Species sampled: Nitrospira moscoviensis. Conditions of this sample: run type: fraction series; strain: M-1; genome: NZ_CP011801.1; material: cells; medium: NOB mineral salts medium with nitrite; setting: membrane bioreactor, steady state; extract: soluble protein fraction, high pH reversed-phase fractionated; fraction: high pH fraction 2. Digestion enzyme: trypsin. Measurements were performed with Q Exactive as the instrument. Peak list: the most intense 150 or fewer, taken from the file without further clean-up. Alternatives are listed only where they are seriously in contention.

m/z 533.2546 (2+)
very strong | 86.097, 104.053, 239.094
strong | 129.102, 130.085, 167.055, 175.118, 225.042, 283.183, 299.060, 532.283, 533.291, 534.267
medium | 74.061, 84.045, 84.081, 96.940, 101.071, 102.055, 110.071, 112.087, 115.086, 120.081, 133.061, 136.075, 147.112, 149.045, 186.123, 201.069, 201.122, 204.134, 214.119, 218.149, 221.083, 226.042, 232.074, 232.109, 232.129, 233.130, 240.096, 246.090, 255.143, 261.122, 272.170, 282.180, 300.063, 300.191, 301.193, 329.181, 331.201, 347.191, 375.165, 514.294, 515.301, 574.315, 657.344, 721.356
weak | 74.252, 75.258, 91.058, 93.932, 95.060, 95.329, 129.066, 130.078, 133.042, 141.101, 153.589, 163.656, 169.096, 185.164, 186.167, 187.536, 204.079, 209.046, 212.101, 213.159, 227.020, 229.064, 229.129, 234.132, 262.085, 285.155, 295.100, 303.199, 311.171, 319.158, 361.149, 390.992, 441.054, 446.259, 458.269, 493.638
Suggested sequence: MNVM(ox)QVEAK (near certain, 99%)
PTMs: oxidation on M4 | Error: -4.5 ppm | Matched intensity: 26% | Protein match: Probable cytosol aminopeptidase (pepA, A0A0K2G6Y2) | Taxon: Nitrospira moscoviensis | Stretches of unproven order: M1-N2
Explained peaks: 84.045 = imm E-H2O, 84.081 = imm K-NH3, 101.071 = imm Q, 102.055 = imm E, 104.053 = imm M, 129.102 = y1-H2O, 130.085 = y1-NH3, 147.112 = y1, 201.122 = y2-NH3, 218.149 = y2, 229.064 = b2-NH3, 246.090 = b2, 329.181 = y3-H2O, 347.191 = y3, 446.259 = y4, 574.315 = y5, 721.356 = y6